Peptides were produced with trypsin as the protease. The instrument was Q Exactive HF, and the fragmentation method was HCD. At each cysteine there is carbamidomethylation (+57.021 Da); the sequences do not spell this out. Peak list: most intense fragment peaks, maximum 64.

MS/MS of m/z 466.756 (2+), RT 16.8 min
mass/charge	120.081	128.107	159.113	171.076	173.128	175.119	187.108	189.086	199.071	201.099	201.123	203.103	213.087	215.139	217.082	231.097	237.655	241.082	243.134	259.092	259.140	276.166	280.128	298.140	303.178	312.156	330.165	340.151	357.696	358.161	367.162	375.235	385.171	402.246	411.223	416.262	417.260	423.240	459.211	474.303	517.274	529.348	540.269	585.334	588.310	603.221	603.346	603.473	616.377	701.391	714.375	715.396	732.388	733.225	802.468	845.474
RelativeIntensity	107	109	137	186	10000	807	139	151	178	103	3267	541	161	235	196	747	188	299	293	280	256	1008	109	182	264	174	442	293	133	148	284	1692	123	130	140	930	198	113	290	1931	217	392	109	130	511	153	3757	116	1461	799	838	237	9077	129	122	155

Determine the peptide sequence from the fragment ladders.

Precursor: m/z 466.756; charge: 2+; neutral mass: 931.497 Da.

From the C-terminus, the y series, with water plus one proton (19.018) as its origin:
y1 175.119: +156.101 = R
y2 276.166: +101.047 = T
y3 375.235: +99.069 = V
y4 474.303: +99.068 = V
y5 603.346: +129.043 = E
y6 732.388: +129.042 = E
y7 845.474: +113.086 = L/I
From the final y ion to the full peptide (MH+): 87.03 = S

Starting from a proton (1.007), the b series reads from the N-terminus:
b2 201.123: +200.116 = perhaps L/I + S, or T + V (order unknown)
b3 330.165: +129.042 = E
b4 459.211: +129.046 = E

For the matched peptide, SLEEVVTR, the calculated mass is 931.497 Da. Caveat: nothing in these steps tells L from I.

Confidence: confident
Labelled peaks: 173.128 is a2, 175.119 is y1, 201.123 is b2, 215.139 is internal LE-CO, 231.097 is internal EE-CO, 237.655 is y4++, 241.082 is internal EE-H2O, 243.134 is internal LE, 259.092 is internal EE, 259.140 is y2-NH3, 276.166 is y2, 312.156 is b3-H2O, 330.165 is b3, 340.151 is internal EEV-H2O, 357.696 is y6-H2O++, 358.161 is internal EEV, 375.235 is y3, 423.240 is y7++, 459.211 is b4, 474.303 is y4, 540.269 is b5-H2O, 585.334 is y5-H2O, 603.346 is y5, 714.375 is y6-H2O, 732.388 is y6, 845.474 is y7